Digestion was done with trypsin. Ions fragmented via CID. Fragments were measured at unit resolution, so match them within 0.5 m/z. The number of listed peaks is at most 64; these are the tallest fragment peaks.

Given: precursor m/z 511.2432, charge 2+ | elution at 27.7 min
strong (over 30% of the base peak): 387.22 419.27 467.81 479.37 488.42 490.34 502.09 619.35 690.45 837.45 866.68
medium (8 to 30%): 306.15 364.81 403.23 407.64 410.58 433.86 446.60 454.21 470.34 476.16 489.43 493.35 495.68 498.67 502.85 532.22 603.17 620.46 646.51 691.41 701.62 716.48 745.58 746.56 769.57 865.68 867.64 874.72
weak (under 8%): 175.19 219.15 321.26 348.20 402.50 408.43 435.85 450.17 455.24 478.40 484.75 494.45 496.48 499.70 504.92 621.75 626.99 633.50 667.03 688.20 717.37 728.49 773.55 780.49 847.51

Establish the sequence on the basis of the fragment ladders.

From precursor m/z 511.2432 and charge 2+, the neutral mass comes to 1020.472 Da.

y ions, from the C-terminus, starting at water plus a proton (19.018):
y1 175.19: +156.17 = R
y2 306.15: +130.96 = M
y3 419.27: +113.12 = L/I
y4 490.34: +71.07 = A
y5 619.35: +129.01 = E
y6 690.45: +71.10 = A
y7 837.45: +147.00 = perhaps F, or M(+15.99)
The gap from the last y ion to the whole peptide (MH+) is 184.03, which corresponds to a gap (could be A + L/I, or P + S, in either order)

b series from the N-terminal end, starting value H+ (1.007):
b ion 403.23: +402.22 = a gap (residues unknown)
b ion 532.22: +128.99 = E
b ion 603.17: +70.95 = A
b ion 716.48: +113.31 = L/I
b ion 847.51: +131.03 = M
Step from the final b ion to the whole peptide (MH+ - H2O): 155.96 = R

These steps get as far as (184.03 Da)(147.00 Da)AEALMR, leaving the gaps open. L is written for L/I.

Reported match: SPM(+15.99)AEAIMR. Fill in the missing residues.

184.03 Da is SP, whose residues add up to 184.085.
147.00 Da is M(+15.99), whose residues add up to 147.035.
Its calculated mass is 1020.473 Da, and the precursor gives 1020.472.

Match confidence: near certain, 99%
Fragment annotation: 175.19 y1, 306.15 y2, 419.27 y3, 490.34 y4, 619.35 y5, 690.45 y6, 837.45 y7, 467.81 y8^2, 403.23 b4, 532.22 b5, 603.17 b6, 716.48 b7, 847.51 b8, 502.09 p-18^2, 620.46 y5 isotope, 691.41 y6 isotope, 717.37 b7 isotope